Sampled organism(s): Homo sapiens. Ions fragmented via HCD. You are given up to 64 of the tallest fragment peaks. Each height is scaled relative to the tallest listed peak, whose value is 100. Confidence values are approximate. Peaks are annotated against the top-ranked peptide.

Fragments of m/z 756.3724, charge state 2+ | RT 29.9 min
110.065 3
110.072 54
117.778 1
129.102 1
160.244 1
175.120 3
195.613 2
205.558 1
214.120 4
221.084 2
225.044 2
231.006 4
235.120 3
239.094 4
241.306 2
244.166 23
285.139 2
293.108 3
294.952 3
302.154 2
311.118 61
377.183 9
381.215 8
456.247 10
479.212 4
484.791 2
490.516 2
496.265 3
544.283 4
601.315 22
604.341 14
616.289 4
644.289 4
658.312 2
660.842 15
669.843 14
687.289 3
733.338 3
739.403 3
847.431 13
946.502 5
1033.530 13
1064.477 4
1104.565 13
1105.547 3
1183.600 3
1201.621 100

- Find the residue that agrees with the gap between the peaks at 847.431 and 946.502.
  The residue matching the gap of 99.071 is valine (V), residue mass 99.068.

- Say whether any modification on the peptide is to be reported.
  Yes. The peptide carries the following: acetylation on the N-terminus.

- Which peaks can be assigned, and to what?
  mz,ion
1201.62,y11
311.12,b2
110.07,H immonium
601.32,y11^2+
660.84,y12-H2O^2+
604.34,y5
669.84,y12^2+
1033.53,y9
1104.57,y10
847.43,y7
946.50,y8
479.21,b4
235.12,HP internal
1183.60,y11-H2O
175.12,y1
293.11,b2-H2O

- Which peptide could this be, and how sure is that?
  (ac)-MHPASVQDQTTVR (0.99)